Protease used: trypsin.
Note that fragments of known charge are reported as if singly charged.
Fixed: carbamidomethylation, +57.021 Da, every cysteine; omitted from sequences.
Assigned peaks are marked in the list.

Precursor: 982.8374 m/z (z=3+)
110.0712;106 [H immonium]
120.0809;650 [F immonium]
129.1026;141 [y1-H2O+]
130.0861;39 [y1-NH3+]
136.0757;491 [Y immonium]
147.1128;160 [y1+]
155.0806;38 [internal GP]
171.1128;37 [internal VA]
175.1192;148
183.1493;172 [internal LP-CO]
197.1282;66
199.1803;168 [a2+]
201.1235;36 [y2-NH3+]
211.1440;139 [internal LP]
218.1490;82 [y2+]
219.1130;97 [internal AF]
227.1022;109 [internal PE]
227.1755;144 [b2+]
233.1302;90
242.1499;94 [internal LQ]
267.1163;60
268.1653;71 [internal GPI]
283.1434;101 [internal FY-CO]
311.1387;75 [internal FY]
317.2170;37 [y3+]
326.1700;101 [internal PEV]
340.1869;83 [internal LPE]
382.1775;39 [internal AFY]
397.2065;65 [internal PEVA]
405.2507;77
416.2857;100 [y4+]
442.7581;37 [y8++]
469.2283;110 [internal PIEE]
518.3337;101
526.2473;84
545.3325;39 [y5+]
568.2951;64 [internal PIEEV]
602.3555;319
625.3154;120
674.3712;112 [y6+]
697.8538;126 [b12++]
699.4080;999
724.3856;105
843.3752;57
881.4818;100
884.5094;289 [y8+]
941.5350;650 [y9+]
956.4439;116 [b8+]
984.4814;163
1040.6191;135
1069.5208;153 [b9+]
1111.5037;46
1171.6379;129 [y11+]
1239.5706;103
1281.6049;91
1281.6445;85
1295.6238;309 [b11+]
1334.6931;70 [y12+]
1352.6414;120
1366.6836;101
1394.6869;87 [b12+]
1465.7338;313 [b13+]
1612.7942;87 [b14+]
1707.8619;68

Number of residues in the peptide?
Its length is 26 residues.

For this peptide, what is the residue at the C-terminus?
Lysine [K].

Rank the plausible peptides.
ILQGEYDHLPEVAFYMVGPIEEVVAK
P(correct): 0.99
Competing matches: -

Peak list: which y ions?
y1, y2, y3, y4, y5, y6, y8, y9, y11 and y12.

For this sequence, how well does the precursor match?
The error is +0.6 ppm relative to the theoretical m/z of 982.8368.

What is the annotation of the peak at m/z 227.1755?
m/z 227.1755, ion b2+, the first 2 residues (IL), charge 1+.

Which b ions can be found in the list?
b2, b8, b9, b11, b12, b13 and b14.